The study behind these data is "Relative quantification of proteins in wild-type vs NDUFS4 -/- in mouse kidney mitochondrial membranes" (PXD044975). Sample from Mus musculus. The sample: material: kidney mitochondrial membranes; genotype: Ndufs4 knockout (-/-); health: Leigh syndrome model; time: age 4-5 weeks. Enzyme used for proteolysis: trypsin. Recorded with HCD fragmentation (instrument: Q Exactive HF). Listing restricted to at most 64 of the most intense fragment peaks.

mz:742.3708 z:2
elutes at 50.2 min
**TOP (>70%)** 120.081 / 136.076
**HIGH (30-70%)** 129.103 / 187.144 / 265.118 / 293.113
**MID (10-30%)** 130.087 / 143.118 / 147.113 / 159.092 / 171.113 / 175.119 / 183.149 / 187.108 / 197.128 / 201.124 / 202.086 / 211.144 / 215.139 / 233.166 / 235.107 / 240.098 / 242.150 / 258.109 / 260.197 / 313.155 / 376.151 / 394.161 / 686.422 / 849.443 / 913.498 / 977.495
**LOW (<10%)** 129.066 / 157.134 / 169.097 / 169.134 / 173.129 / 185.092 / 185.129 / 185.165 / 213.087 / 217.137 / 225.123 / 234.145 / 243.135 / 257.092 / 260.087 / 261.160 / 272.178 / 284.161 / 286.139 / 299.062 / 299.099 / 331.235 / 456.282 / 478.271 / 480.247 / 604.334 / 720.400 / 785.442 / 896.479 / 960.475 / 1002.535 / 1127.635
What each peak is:
147.113  y1
260.197  y2
331.235  y3
478.271  y4
720.400  y6
849.443  y7
977.495  y8
293.113  b2
394.161  b3
129.103  y1-H2O
130.087  y1-NH3
785.442  y7-CH4SO
913.498  y8-CH4SO
960.475  y8-NH3
480.247  y8-H2O++
1127.635  y10-CH4SO
376.151  b3-H2O
265.118  a2
136.076  imm. Y
Top candidate: YETLQEELM[+15.9949]ALK [firm, 99%]
Chemical formula: C65H106N14O23S
Calculated monoisotopic mass: 1482.7276 Da
Share of listed intensity explained: 44%
Bonds covered: 9 of 11
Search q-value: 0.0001
Source protein: Keratin, type I cytoskeletal 9 (KRT9, P35527)
Position in protein: 278-289
Species: Homo sapiens
Specificity: one end was not made by the enzyme